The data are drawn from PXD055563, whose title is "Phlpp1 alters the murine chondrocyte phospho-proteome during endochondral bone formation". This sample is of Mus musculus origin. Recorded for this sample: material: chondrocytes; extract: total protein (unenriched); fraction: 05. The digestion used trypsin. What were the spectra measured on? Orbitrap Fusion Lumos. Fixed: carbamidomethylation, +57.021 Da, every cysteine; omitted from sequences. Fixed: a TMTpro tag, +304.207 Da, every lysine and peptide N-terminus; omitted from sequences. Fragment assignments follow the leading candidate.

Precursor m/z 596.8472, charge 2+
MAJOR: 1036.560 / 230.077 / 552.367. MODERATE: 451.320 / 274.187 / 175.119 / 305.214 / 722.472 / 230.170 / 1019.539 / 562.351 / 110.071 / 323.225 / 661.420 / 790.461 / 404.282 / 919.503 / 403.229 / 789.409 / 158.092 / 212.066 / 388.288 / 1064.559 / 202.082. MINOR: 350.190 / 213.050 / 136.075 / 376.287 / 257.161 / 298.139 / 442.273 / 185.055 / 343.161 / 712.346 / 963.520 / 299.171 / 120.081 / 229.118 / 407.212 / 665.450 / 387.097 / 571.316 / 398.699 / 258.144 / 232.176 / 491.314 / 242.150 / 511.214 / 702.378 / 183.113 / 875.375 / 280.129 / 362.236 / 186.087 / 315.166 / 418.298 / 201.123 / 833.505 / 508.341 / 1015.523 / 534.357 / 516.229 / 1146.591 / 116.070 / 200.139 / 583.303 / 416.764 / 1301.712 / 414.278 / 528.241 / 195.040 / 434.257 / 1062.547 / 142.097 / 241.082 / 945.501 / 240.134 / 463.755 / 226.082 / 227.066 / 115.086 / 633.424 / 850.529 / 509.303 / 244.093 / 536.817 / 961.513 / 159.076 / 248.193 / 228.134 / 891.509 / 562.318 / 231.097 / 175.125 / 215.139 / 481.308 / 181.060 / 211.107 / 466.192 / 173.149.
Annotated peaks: 175.119 (y1), 274.187 (y2), 403.229 (y3), 702.378 (y6), 789.409 (y7), 404.282 (b1), 491.314 (b2), 562.351 (b3), 661.420 (b4), 790.461 (b5), 919.503 (b6), 158.092 (y1-17), 257.161 (y2-17), 376.287 (a1), 534.357 (a3), 633.424 (a4), 891.509 (a6), 240.134 (SAV-18 internal), 258.144 (SAV internal), 305.214 (cleaved tag)
Putative IDs:
* VSAVEEVR | 99%
Modifications: only the fixed ones
Molecular formula: C45[13C]7H90N12[15N]2O17
Monoisotopic mass: 1191.6784 Da
Mass error: +1.2 ppm
Intensity explained: 25%
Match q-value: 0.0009
Source protein: ADP-ribosylation factor-binding protein GGA2 (Gga2, Q6P5E6)
Location: 234-241
Observed mass: 1191.680 Da